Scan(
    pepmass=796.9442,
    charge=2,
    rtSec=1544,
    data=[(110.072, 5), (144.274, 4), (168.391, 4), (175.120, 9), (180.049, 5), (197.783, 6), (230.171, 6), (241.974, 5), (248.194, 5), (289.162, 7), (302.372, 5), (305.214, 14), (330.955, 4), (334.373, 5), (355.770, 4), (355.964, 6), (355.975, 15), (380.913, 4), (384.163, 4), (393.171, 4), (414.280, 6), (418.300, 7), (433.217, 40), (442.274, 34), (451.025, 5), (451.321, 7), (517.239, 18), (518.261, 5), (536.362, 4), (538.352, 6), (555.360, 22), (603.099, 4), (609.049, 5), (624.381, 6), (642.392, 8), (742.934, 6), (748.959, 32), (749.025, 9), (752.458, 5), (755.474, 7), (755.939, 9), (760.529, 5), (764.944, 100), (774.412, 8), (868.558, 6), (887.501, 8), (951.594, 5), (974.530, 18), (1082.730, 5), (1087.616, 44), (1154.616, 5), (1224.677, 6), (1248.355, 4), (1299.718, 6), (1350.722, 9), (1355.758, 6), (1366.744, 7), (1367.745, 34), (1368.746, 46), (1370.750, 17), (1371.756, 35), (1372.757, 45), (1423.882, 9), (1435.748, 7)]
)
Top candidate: (+304.21)-HLSLLTTM(+15.99)SNR [0.90]
PTMs: a TMTpro tag on the N-terminus and oxidation on M8 | Chemical formula: C61[13C]7H118N18[15N]2O21S | Theoretical neutral mass: 1591.8677 Da | Intensity explained: 38% | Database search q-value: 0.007 | Protein match: Vitamin D-binding protein (Gc, P21614) | Precursor neutral mass: 1591.874 Da | Order not fixed by the main ion series: T6-S9
Marked peaks:
- y1, 175.120
- y2, 289.162
- b1, 442.274
- b2, 555.360
- b3, 642.392
- b4, 755.474
- b5, 868.558
- y7-CH4SO, 774.412
- y8-CH4SO, 887.501
- y9-CH4SO, 974.530
- y10-CH4SO, 1087.616
- b3-H2O, 624.381
- b6-H2O, 951.594
- a1, 414.280
- parent-CH4SO++, 764.944
- imm H, 110.072
- cleaved tag, 305.214

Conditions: The sample was obtained from Mus musculus. Conditions of this sample: run type: fraction series; material: white adipose tissue; fraction: basic pH reverse phase fraction 40. Proteins were proteolysed with trypsin. Instrument: Q Exactive HF; fragmentation: HCD.